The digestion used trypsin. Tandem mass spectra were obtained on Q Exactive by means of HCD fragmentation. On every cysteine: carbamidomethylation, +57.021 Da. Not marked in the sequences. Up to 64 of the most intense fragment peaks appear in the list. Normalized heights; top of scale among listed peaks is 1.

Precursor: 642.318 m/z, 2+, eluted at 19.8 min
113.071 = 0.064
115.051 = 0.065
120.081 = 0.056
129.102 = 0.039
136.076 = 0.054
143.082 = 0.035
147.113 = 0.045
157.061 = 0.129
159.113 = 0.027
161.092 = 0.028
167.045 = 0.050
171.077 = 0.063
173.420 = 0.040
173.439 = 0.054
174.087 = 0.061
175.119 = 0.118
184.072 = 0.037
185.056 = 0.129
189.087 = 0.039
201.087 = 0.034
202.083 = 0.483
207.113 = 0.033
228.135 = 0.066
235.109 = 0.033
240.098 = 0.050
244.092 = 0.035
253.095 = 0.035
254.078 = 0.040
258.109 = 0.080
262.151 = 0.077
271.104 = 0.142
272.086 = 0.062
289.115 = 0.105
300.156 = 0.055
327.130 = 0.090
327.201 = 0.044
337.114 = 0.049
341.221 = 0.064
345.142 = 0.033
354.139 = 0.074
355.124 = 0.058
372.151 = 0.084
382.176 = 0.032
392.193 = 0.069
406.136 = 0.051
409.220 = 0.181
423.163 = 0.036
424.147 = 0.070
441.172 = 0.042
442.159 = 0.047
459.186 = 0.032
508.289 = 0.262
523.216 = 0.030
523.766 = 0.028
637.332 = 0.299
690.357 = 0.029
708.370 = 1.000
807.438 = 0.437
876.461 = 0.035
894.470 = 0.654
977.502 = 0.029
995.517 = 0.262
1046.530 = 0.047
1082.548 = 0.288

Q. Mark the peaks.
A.
y6	708.370
y8	894.470
b2	202.083
y7	807.438
y5	637.332
y10	1082.548
y4	508.289
y9	995.517
y3	409.220
b3-H2O	271.104
b2-NH3	185.056
y1	175.119
b3	289.115
b4-H2O	372.151
y2	262.151
y3-NH3	392.193
internal ST-H2O	171.077
b3-NH3	272.086
a2	174.087
imm(F)	120.081
internal VAE	300.156
internal ST	189.087
b2-H2O	184.072
y8-H2O	876.461
internal AE	201.087
internal FS	235.109
internal FS-CO	207.113
b5-H2O	459.186
y6-H2O	690.357
y9-H2O	977.502
internal ST-CO	161.092

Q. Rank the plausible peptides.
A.
1. SNSTSVAEVFSR (prob. 99%)

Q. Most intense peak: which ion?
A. The identity of the m/z 708.370 peak is y6: the last 6 residues (AEVFSR), charge 1+.

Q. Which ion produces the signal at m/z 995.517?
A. The peak at m/z 995.517 is y9: the last 9 residues (TSVAEVFSR), charge 1+.

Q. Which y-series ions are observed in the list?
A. y1, y2, y3, y4, y5, y6, y7, y8, y9 and y10.

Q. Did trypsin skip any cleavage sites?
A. No missed sites.